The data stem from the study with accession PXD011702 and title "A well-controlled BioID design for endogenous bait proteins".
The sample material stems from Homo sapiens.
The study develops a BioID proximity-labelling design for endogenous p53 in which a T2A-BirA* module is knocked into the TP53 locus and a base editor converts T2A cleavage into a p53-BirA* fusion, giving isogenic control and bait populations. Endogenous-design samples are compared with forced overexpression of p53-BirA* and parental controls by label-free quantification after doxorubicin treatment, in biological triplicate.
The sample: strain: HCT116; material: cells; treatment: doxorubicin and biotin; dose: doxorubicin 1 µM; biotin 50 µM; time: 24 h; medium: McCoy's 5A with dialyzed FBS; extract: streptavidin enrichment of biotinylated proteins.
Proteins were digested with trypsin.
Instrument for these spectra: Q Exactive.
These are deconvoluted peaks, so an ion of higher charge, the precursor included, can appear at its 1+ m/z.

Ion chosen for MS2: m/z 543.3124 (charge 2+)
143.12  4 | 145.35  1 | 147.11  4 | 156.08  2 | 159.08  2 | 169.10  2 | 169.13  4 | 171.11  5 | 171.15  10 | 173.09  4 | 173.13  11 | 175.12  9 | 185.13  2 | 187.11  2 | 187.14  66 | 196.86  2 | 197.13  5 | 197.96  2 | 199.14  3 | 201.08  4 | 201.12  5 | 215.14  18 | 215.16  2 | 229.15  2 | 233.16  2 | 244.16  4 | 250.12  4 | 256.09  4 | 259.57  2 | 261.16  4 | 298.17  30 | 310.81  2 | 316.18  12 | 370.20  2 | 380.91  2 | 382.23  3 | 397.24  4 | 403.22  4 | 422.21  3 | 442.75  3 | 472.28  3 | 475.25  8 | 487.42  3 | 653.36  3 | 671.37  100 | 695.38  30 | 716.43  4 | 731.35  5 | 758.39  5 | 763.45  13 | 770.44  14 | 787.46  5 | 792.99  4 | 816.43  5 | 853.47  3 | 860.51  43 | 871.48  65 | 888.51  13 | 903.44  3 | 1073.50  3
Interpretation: TITVPVSGSPK
Match probability: 0.99
Modified residues: none
Molecular formula: C48H84N12O16
Share of listed intensity explained: 61%
Bond coverage: 6 of 10
Protein: BRCA2-interacting transcriptional repressor EMSY (EMSY, Q7Z589)
Location: 230-240
Measured neutral mass: 1084.610 Da
Residues the ladder does not order: T1-I2, P5-V6, S7-S9
Fragment annotation:
* 671.37 = y7
* 187.14 = a2
* 871.48 = y9
* 298.17 = b3-18
* 215.14 = b2
* 770.44 = y8
* 316.18 = b3
* 173.13 = internal TV-28
* 475.25 = y5
* 201.12 = internal TV
* 197.13 = b2-18
* 244.16 = y2
* 397.24 = b4-18
* 147.11 = y1
* 853.47 = y9-18
* 653.36 = y7-18
* 370.20 = y4-18
* 169.10 = internal VS-18
* 187.11 = internal VS